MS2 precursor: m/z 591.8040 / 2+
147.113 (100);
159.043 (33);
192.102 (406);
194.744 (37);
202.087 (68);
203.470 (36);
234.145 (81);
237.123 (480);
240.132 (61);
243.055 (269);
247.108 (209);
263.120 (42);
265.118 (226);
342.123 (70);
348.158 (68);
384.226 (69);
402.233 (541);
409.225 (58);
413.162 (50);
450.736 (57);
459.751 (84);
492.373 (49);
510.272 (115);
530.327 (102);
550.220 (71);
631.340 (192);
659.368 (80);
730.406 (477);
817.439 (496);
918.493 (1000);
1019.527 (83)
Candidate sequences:
* YTTSAEKPASK, probability 99%
PTMs: none
Elemental formula: C51H83N13O19
Precursor mass error: +0.5 ppm
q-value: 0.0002
Neutral mass: 1181.593 Da
Stretches of unproven order: P8-A9
Assigned peaks: y(1) (147.113), y(2) (234.145), a(2) (237.123), b(2)-H2O (247.108), b(2) (265.118), b(3)-H2O (348.158), y(4)-H2O (384.226), y(4) (402.233), y(8)^2+ (409.225), y(9)-H2O^2+ (450.736), y(9)^2+ (459.751), y(10)^2+ (510.272), y(5) (530.327), y(6) (659.368), y(7) (730.406), y(8) (817.439), y(9) (918.493), y(10) (1019.527)

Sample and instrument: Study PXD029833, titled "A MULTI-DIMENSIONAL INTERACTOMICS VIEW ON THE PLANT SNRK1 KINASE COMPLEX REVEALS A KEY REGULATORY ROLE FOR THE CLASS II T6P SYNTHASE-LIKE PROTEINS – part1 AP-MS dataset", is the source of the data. The sample is from Arabidopsis thaliana. Proteins were digested with trypsin.